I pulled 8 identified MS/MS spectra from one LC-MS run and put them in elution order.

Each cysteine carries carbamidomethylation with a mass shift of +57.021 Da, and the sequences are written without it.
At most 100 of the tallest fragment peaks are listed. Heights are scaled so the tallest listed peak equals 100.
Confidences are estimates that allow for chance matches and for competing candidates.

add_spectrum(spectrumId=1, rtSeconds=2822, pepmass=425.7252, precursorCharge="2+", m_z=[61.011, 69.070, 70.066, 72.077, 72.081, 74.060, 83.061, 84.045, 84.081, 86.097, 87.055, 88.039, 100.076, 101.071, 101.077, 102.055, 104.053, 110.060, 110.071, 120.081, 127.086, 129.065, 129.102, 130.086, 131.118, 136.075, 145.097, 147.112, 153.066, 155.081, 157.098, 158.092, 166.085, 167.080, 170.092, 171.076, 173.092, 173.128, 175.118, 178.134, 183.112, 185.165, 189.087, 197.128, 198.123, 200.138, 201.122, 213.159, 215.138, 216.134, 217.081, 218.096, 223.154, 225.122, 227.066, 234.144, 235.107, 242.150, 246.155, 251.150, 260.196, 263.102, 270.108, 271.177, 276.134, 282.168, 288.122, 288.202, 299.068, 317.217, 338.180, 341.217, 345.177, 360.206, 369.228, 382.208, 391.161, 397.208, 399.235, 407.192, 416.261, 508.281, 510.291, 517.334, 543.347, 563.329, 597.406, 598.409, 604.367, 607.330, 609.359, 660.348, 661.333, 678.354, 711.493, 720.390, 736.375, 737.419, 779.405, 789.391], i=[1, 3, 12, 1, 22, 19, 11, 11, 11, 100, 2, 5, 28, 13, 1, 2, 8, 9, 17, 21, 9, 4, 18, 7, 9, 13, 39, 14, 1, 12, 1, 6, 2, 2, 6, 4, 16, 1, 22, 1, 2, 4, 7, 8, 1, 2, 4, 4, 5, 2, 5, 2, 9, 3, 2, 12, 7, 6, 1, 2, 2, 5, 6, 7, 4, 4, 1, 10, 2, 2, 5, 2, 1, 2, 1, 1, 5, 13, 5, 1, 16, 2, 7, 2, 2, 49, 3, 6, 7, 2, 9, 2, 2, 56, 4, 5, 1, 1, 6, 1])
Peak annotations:
  74.060 immonium T
  84.045 immonium Q-NH3
  86.097 immonium L/I
  88.039 immonium D
  101.071 immonium Q
  120.081 immonium F
  145.097 a2
  155.081 b2-H2O
  158.092 y1-NH3
  173.092 b2
  175.118 y1
  189.087 TD-CO internal
  217.081 TD internal
  235.107 DF-CO internal
  242.150 QI internal
  263.102 DF internal
  270.108 b3-H2O
  271.177 y2-NH3
  276.134 FQ internal
  282.168 y4²⁺
  288.122 b3
  288.202 y2
  391.161 DFQ internal
  399.235 y3-NH3
  416.261 y3
  563.329 y4
  660.348 y5-H2O
  661.333 y5-NH3
  678.354 y5
  779.405 y6
Interpretation: ATDFQIR - near certain
Formula: C37H59N11O12
Cleavages seen: 6 of 6

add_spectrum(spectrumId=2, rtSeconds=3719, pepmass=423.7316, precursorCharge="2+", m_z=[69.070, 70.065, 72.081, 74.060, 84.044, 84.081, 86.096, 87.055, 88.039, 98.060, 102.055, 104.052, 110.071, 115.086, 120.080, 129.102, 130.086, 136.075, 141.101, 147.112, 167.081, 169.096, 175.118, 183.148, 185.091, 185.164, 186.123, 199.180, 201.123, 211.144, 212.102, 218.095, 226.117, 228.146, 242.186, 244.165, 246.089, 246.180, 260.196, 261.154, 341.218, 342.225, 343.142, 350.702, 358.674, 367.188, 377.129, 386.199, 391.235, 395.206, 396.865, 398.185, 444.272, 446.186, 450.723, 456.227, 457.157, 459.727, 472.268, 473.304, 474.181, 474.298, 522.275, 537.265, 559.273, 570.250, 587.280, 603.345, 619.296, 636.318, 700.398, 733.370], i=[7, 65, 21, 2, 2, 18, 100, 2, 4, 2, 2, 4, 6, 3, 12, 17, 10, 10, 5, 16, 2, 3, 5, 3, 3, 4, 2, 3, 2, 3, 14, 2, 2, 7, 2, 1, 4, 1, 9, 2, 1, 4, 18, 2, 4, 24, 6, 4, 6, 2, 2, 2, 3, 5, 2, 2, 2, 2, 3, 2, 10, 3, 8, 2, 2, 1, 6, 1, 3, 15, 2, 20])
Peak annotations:
  70.065 immonium P
  84.081 immonium K-NH3
  86.096 immonium L/I
  87.055 immonium N
  104.052 immonium M
  129.102 y1-H2O
  130.086 y1-NH3
  147.112 y1
  183.148 a2
  211.144 b2
  212.102 PN internal
  218.095 NM-CO internal
  242.186 y2-H2O
  246.089 NM internal
  260.196 y2
  343.142 PNM internal
  358.674 y6-NH3²⁺
  367.188 y6²⁺
  377.129 NMM internal
  391.235 y3
  456.227 b4
  474.181 PNMM internal
  522.275 y4
  619.296 y5-NH3
  636.318 y5
  733.370 y6
Interpretation: IPNMMLK - near certain
Formula: C37H67N9O9S2
Cleavages seen: 6 of 6

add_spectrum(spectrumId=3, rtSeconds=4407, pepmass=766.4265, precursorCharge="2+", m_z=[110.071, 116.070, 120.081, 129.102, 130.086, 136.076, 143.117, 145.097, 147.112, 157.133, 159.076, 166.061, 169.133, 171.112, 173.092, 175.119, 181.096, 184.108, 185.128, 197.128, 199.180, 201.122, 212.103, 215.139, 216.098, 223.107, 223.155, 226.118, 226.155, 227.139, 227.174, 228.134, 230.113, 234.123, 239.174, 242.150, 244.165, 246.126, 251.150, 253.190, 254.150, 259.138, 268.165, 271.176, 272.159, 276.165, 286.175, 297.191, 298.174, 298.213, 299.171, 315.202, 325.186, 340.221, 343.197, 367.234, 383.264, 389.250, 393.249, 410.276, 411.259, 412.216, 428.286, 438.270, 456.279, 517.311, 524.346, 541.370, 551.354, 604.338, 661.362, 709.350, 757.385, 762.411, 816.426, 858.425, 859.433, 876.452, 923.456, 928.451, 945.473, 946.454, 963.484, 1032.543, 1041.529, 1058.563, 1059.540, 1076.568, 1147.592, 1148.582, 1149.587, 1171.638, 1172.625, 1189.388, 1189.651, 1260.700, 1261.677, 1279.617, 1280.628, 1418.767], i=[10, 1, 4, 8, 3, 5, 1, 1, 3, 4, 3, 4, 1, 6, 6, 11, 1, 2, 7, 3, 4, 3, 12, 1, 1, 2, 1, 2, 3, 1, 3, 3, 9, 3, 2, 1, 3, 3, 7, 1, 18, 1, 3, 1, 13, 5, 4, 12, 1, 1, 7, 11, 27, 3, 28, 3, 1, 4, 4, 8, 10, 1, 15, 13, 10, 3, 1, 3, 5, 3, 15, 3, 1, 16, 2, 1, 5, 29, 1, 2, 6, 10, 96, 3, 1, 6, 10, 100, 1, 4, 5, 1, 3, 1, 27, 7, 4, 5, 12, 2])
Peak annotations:
  143.117 a2
  145.097 TA-CO internal
  157.133 AI-CO internal
  159.076 GT internal
  171.112 b2
  173.092 TA internal
  175.119 y1
  185.128 AI internal
  197.128 LT-H2O internal
  199.180 IL-CO internal
  201.122 LS internal
  212.103 GTA-H2O internal
  215.139 LT internal
  216.098 NT internal
  227.174 IL internal
  230.113 GTA internal
  242.150 QL internal
  244.165 a3
  254.150 b3-H2O
  259.138 y2-NH3
  268.165 TAI-H2O internal
  272.159 b3
  276.165 y2
  286.175 TAI internal
  298.213 AIL internal
  315.202 a4
  325.186 b4-H2O
  343.197 b4
  389.250 y3
  428.286 a5
  438.270 b5-H2O
  456.279 b5
  517.311 y4
  551.354 b6-H2O
  604.338 y5
  661.362 y6
  762.411 y7
  859.433 y8-NH3
  876.452 y8
  945.473 y9-H2O
  946.454 y9-NH3
  963.484 y9
  1058.563 y10-H2O
  1059.540 y10-NH3
  1076.568 y10
  1171.638 y11-H2O
  1172.625 y11-NH3
  1189.651 y11
  1260.700 y12
  1418.767 y14
Interpretation: LGTAILSNTGSQLTR - near certain
Formula: C64H114N20O23
Cleavages seen: 14 of 14

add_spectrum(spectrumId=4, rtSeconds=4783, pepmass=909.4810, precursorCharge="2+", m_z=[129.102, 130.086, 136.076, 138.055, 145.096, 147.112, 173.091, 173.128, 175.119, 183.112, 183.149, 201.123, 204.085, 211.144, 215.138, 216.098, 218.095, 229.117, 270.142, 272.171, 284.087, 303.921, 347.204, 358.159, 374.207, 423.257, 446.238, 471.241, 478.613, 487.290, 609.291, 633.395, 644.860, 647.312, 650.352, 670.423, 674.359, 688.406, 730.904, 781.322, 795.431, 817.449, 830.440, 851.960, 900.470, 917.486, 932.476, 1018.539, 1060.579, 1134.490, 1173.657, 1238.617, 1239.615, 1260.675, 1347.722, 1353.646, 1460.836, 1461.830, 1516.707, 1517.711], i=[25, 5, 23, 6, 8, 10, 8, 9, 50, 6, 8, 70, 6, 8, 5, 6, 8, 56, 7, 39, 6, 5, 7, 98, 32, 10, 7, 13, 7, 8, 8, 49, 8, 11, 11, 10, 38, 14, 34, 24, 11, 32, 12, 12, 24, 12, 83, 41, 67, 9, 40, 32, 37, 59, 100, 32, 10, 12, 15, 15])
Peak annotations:
  175.119 y1
  201.123 a2
  216.098 NT internal
  229.117 b2
  358.159 b3
  471.241 b4
  674.359 y12²⁺
  688.406 y6
  730.904 y13²⁺
  795.431 y14²⁺
  817.449 y7
  851.960 y15²⁺
  900.470 parent-H2O²⁺
  932.476 y8
  1060.579 y9
  1173.657 y10
  1260.675 y11
  1347.722 y12
Interpretation: DLEISSLKDEVANTKR - near certain
Formula: C76H132N22O29
Cleavages seen: 11 of 15

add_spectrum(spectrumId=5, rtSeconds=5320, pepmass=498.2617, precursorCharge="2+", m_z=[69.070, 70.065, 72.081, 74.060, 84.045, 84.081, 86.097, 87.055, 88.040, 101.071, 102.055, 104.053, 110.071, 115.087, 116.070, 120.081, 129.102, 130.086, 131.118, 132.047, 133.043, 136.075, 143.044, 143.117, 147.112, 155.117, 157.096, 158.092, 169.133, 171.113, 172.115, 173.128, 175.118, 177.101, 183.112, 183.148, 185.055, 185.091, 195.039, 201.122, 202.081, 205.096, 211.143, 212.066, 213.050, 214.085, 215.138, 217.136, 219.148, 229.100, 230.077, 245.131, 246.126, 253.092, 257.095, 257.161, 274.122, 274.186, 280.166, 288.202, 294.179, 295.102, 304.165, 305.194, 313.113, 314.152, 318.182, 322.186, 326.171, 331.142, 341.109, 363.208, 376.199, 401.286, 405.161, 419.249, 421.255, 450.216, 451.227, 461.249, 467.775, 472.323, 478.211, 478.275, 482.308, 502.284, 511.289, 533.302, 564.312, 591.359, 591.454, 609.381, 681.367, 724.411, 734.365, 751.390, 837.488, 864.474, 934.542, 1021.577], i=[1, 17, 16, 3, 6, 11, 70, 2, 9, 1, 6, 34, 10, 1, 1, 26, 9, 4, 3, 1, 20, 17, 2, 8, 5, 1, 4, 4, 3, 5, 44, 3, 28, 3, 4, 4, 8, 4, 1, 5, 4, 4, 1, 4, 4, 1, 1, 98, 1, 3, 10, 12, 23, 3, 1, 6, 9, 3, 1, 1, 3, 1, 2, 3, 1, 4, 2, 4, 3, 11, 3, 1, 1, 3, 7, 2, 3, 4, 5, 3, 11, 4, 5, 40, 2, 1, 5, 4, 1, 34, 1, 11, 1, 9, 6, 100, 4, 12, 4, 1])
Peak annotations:
  72.081 immonium V
  86.097 immonium L/I
  104.053 immonium M
  120.081 immonium F
  133.043 immonium C(cam)
  143.117 LG-CO internal
  158.092 y1-NH3
  171.113 LG internal
  175.118 y1
  177.101 GF-CO internal
  205.096 GF internal
  217.136 a2
  245.131 b2
  246.126 IC-CO internal
  257.161 y2-NH3
  274.122 IC internal
  274.186 y2
  304.165 GFV internal
  318.182 LGF internal
  331.142 CLG internal
  376.199 y6²⁺
  405.161 b3
  421.255 y3
  461.249 y4-NH3
  478.211 CLGF internal
  478.275 y4
  591.359 y5
  734.365 y6-NH3
  751.390 y6
  864.474 y7
Interpretation: MICLGFVR - near certain
Formula: C44H74N12O10S2
Cleavages seen: 7 of 7
Another precursor seems to contribute: DNAGLSPLDHALIR (3+, m/z 497.94): b2 230.077, y2 288.202, y3 401.286, y4 472.323, y5 609.381, y6 724.411, y7 837.488, y8 934.542, y9 1021.577

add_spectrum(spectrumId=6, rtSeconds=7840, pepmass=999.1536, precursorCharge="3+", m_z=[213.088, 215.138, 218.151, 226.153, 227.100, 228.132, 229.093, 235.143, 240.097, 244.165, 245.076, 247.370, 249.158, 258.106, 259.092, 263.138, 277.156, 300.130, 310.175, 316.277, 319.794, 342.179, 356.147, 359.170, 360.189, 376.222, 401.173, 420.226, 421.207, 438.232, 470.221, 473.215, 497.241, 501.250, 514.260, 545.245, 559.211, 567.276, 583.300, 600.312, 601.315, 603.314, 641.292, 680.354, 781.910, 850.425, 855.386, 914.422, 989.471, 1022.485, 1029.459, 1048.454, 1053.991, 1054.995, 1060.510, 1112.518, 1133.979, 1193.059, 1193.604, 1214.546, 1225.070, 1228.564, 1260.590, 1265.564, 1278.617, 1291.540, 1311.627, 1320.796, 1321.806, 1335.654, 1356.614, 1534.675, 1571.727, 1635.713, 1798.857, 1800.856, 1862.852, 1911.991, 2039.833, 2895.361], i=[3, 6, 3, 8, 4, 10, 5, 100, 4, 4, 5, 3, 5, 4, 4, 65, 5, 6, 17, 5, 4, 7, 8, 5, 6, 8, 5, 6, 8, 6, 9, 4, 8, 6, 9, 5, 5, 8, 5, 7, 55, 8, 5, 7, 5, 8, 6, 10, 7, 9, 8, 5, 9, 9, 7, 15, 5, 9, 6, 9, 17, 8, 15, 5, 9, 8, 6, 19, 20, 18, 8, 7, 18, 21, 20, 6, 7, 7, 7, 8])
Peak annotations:
  235.143 a2
  263.138 b2
  300.130 ANN internal
  310.175 y2
  342.179 NNL internal
  376.222 b3
  421.207 y3-NH3
  438.232 y3
  473.215 NNLM internal
  567.276 y4
  680.354 y5
  850.425 y7-CH4SO
  914.422 y7
  1029.459 y8
  1053.991 y17²⁺
  1112.518 y9-CH4SO
  1291.540 y10
  1534.675 y12
  1571.727 y13-CH4SO
  1635.713 y13
  1862.852 y15
Interpretation: VYLTANNLMLNITDKDFDSM(+15.99)LEQYK - near certain
Formula: C132H207N31O44S2
Cleavages seen: 13 of 24

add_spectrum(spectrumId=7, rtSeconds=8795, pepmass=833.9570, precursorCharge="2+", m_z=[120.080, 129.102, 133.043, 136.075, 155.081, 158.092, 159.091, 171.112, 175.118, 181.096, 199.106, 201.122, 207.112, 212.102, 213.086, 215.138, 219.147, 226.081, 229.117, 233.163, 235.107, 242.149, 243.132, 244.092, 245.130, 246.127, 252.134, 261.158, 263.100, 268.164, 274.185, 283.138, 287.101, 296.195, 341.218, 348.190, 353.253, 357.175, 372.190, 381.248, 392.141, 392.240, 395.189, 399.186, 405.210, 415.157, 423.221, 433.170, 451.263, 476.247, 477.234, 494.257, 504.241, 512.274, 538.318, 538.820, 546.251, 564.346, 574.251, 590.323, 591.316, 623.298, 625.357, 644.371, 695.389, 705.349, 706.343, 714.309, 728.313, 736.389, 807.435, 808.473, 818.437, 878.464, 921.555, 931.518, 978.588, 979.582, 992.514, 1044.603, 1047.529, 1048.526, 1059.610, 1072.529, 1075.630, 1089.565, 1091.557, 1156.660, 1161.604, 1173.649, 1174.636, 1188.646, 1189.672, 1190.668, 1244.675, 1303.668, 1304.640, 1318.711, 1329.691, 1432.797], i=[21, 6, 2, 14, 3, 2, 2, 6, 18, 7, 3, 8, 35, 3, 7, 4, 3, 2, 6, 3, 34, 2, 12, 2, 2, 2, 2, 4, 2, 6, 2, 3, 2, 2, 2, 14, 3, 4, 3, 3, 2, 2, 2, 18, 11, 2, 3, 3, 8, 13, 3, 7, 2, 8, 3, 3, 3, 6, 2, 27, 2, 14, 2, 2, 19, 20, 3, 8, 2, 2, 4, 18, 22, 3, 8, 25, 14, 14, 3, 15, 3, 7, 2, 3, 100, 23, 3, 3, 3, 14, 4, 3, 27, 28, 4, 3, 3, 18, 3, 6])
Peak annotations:
  158.092 y1-NH3
  175.118 y1
  207.112 b2-H2O
  274.185 y2
  399.186 PTAE internal
  405.210 b4-H2O
  423.221 b4
  476.247 b5-H2O
  477.234 b5-NH3
  494.257 b5
  590.323 y6
  623.298 b6
  625.357 PTAELL internal
  705.349 y7
  736.389 b7
  818.437 y8
  931.518 y9
  1044.603 y10
  1173.649 y11
  1244.675 y12
Interpretation: (-17.03)-QLPTAELLLDGTSAVR - near certain
Formula: C73H123N19O25
Cleavages seen: 9 of 15
Another precursor seems to contribute: SFLENPGLIMLYLR (2+, m/z 833.46): b2 235.107, b3 348.190, y3 451.263, y4 564.346, y5 695.389, y6 808.473, y7 921.555, y9 1075.630, y10 1189.672, y11 1318.711

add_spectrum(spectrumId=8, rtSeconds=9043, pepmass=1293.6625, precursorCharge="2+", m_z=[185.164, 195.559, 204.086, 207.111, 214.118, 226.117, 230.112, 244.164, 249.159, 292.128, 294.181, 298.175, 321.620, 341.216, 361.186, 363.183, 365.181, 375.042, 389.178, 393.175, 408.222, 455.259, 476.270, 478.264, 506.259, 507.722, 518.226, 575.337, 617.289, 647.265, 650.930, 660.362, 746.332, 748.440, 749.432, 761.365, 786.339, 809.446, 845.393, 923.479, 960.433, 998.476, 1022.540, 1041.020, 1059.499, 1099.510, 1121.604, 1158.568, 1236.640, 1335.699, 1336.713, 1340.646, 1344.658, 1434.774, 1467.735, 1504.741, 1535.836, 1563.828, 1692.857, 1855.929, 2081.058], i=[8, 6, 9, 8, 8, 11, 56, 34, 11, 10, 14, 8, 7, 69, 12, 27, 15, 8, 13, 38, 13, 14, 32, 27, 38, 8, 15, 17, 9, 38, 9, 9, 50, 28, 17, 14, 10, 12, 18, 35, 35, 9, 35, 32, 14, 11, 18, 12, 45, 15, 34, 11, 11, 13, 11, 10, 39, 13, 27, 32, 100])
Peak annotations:
  214.118 VN internal
  226.117 PGA internal
  230.112 b3
  292.128 GAY internal
  363.183 y3
  365.181 a4
  389.178 PGAY internal
  393.175 b4
  476.270 y4
  478.264 a5
  506.259 b5
  518.226 PGAYE internal
  575.337 y5
  647.265 PGAYEE internal
  809.446 y7
  923.479 y8
  1022.540 y9
  1041.020 y19²⁺
  1121.604 y10
  1236.640 y11
  1335.699 y12
  1434.774 y13
  1563.828 y14
  1692.857 y15
  1855.929 y16
  2081.058 y19
Interpretation: TGAYLPGAYEEVVDVVNAYVLTDK - very likely
Formula: C118H180N26O39
Cleavages seen: 16 of 23

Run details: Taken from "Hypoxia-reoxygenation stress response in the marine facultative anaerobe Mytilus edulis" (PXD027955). Species of origin: Mytilus edulis. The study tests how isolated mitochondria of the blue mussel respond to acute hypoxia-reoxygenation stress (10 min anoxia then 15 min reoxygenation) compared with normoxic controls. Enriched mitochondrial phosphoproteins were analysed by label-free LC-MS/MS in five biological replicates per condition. Sample details: material: digestive gland mitochondria; extract: phosphoprotein enrichment; treatment: hypoxia-reoxygenation (10 min anoxia, 15 min reoxygenation). Enzymatic digestion was performed using trypsin. The data come from Q Exactive.